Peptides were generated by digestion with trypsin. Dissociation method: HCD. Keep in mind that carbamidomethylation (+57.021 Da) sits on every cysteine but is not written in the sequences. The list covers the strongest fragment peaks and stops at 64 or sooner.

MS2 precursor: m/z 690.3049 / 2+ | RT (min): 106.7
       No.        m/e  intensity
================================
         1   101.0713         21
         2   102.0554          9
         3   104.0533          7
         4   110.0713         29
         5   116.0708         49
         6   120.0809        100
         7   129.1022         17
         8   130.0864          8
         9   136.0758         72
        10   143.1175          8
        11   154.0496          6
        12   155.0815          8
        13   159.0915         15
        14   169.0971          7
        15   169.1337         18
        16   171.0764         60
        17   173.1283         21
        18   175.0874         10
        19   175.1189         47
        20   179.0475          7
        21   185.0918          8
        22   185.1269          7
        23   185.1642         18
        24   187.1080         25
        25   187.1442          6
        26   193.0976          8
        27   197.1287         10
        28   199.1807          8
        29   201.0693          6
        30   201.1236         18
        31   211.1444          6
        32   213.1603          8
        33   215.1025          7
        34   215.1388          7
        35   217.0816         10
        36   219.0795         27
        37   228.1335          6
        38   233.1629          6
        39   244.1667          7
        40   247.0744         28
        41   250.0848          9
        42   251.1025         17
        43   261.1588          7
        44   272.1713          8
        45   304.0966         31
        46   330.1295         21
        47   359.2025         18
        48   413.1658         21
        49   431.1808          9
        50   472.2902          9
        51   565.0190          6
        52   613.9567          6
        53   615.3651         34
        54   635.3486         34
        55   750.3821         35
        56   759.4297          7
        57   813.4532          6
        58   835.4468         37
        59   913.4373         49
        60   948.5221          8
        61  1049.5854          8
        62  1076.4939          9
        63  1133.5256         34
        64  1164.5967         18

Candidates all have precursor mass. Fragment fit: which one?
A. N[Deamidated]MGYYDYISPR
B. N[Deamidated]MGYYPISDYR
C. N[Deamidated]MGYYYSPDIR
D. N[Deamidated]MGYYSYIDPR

A fits best. Totals of matched b and y ions: 11 for A, 7 for B, 7 for C and 8 for D.

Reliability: strong, 90%
Explained peaks:
- 175.1189: y1
- 272.1713: y2
- 359.2025: y3
- 472.2902: y4
- 635.3486: y5
- 750.3821: y6
- 913.4373: y7
- 1076.4939: y8
- 1133.5256: y9
- 247.0744: b2
- 304.0966: b3
- 219.0795: a2
- 104.0533: imm M
- 136.0758: imm Y